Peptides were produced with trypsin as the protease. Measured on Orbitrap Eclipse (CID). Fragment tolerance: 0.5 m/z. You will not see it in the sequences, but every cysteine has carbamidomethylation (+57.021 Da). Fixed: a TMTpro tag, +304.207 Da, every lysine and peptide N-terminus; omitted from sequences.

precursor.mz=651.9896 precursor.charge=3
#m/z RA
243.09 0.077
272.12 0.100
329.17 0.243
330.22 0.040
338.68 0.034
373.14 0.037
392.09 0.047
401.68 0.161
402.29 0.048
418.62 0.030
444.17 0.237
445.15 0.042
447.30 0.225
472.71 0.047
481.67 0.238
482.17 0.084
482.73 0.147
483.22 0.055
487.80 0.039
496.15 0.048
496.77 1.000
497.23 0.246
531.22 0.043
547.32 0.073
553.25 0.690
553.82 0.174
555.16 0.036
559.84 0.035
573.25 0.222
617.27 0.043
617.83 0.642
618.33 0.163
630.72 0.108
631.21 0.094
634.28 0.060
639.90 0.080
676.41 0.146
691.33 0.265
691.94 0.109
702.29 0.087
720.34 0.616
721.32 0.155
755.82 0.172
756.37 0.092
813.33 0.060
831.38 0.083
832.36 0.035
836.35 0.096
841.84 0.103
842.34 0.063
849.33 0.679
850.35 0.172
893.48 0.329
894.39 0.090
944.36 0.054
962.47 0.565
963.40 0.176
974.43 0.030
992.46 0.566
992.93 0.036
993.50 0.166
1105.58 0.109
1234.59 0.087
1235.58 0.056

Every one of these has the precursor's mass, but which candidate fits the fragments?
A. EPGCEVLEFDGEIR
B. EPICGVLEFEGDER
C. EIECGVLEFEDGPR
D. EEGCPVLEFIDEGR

(C)

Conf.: 99%
Ions assigned: y2 = 272.12; y3 = 329.17; y4 = 444.17; y4 M+1 = 445.15; b5²⁺ = 447.30; y8-H2O²⁺ = 472.71; y8²⁺ = 481.67; b6²⁺ = 496.77; y9²⁺ = 531.22; b2 = 547.32; b7²⁺ = 553.25; y5-H2O = 555.16; y10²⁺ = 559.84; y5 = 573.25; b8²⁺ = 617.83; y11²⁺ = 639.90; b3 = 676.41; b9²⁺ = 691.33; y6-H2O = 702.29; y6 = 720.34; y6 M+1 = 721.32; b10²⁺ = 755.82; b11²⁺ = 813.33; y7-H2O = 831.38; b4 = 836.35; b12²⁺ = 841.84; y7 = 849.33; y7 M+1 = 850.35; b5 = 893.48; b5 M+1 = 894.39; y8 = 962.47; y8 M+1 = 963.40; b6-H2O = 974.43; b6 = 992.46; b7 = 1105.58; b8 = 1234.59; b8 M+1 = 1235.58